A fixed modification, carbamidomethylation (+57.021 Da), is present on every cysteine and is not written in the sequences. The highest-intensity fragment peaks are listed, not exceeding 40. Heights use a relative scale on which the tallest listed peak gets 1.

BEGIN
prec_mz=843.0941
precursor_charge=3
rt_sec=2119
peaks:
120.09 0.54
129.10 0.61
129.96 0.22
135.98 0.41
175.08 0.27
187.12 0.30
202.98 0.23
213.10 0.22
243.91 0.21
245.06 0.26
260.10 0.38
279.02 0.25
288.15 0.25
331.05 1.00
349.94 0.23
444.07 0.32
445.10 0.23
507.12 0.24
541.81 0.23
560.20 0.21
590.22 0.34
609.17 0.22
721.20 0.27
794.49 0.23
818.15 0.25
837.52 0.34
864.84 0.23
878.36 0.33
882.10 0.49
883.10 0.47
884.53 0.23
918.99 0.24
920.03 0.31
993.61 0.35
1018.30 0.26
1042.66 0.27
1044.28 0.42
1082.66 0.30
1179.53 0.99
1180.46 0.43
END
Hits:
1) SDQIVADYIDDLPDFVNPHILK, 90%
Formula: C115H175N27O37
Monoisotopic mass: 2526.2642 Da
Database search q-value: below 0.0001
From protein: DNA repair protein Rev1 (Rev1, Q9W0P2)
Position in protein: 863-884
Precursor neutral mass: 2526.260 Da
Order not fixed by the main ion series: S1-D2, V5-Y8, I9-L12, D14-V16, N17-H19, L21-K22
Ion assignments:
- imm(F), 120.09
- y1-H2O, 129.10
- imm(Y), 135.98
- y3++, 187.12
- b2, 202.98
- y2, 260.10
- b3, 331.05
- b4, 444.07
- y9++, 541.81
- y10++ or y5-NH3, 590.22
- b11-H2O++, 609.17
- y6, 721.20
- y14++, 818.15
- y18++, 1042.66
- y9, 1082.66
- y10, 1179.53
- y10 iso1, 1180.46

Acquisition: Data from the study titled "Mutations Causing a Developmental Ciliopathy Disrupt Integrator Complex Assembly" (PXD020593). Species in the dataset: Drosophila melanogaster and Homo sapiens. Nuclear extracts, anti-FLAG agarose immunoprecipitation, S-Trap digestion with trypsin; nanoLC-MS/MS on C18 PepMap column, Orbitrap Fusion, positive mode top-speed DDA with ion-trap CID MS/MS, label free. Conditions of this sample: strain: S2. Proteolytic enzyme: trypsin. Data acquired on Orbitrap Fusion. Expect fragment mass errors of up to 0.5 m/z.